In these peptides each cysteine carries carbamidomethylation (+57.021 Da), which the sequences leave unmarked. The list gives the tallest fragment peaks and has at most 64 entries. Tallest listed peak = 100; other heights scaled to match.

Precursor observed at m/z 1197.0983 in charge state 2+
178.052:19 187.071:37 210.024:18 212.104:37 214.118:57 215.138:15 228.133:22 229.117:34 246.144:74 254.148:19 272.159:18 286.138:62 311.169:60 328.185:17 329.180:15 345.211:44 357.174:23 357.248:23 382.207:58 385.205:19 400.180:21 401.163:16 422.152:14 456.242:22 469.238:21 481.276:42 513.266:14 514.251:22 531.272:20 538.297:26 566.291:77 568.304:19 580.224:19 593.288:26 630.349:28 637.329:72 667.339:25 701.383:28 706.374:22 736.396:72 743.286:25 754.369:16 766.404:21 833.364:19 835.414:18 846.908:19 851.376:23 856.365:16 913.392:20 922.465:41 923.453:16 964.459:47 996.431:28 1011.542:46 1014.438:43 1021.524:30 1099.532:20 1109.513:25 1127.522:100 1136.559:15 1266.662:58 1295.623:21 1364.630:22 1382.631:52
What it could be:
1. ITGITGYEEYPASPNVAVGEVNL (99%)
Modifications: none
Monoisotopic mass: 2392.1798 Da
Explained intensity: 60%
Cleavages seen: 12 of 22
Residues whose order the peaks leave open: I1-T2, I4-Y7, P11-S13, P14-V16, G19-E20, N22-L23
Annotated peaks: 1127.522: b10, 566.291: PASPNV internal, 246.144: y2, 286.138: VGE internal, 311.169: PNV internal, 1266.662: y13, 382.207: PNVA internal, 1382.631: b13, 964.459: b9, 1011.542: y10, 345.211: y3, 481.276: PNVAV internal, 229.117: y2-NH3, 630.349: y6, 701.383: y7, 538.297: PNVAVG internal, 1109.513: b10-H2O, 357.174: AVGE internal, 514.251: y5-NH3, 1364.630: b13-H2O, 456.242: y4-H2O, 706.374: b7, 228.133: y2-H2O, 400.180: GEVN internal, 531.272: y5, 1099.532: a10, 254.148: b3-H2O, 385.205: VGEV internal, 835.414: b8, 272.159: b3, 328.185: y3-NH3, 215.138: b2, 329.180: GITG internal, 513.266: y5-H2O, 422.152: YEE internal

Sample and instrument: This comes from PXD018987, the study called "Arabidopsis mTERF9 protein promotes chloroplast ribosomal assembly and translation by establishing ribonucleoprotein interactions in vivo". The sample was obtained from Arabidopsis thaliana. Immunoprecipitated proteins precipitated in methanol/ammonium acetate, reduced, alkylated, trypsin digested; nanoLC C18 (Easy-nLC 1000) on Q Exactive Plus, positive mode, DDA top10 HCD. Proteins were digested with trypsin.